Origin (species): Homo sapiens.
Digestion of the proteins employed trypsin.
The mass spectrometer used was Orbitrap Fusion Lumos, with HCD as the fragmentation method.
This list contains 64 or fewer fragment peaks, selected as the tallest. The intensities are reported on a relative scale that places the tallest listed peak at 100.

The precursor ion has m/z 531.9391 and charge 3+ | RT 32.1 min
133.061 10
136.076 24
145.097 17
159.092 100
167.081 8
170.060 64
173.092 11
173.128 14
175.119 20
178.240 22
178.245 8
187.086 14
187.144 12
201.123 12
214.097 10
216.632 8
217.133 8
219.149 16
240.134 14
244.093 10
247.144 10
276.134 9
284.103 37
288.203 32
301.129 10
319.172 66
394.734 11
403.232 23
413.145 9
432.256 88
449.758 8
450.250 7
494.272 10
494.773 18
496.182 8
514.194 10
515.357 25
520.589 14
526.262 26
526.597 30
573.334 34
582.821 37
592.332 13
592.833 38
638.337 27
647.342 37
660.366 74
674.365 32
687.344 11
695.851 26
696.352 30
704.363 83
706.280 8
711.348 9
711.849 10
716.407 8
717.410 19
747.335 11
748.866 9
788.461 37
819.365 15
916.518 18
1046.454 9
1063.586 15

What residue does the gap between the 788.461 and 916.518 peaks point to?
The difference is 128.057, which corresponds to glutamine (Q), residue mass 128.059.

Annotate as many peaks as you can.
mz,ion
175.12,y1 +R
319.17,y3 +GS
432.26,y4 +I
216.63,y4++
660.37,y6 +EV
788.46,y7 +K
394.73,y7++
916.52,y8 +Q
1063.59,y9 +F
582.82,y10++ +T
647.34,y11++ +E
704.36,y12++ +N
301.13,b2 +WN
449.76,y8-H2O++
450.25,y8-NH3++
638.34,y11-H2O++
695.85,y12-NH3++
284.10,b2-NH3
413.15,b3-NH3
514.19,b4-NH3
1046.45,b8-NH3
526.26,precursor-NH3+++
244.09,internal NE
276.13,internal FQ
159.09,W immonium
526.60,precursor-NH3+++ iso1
696.35,y12-NH3++ iso1

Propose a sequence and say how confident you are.
1. WNETFQKEVIGSR [0.99]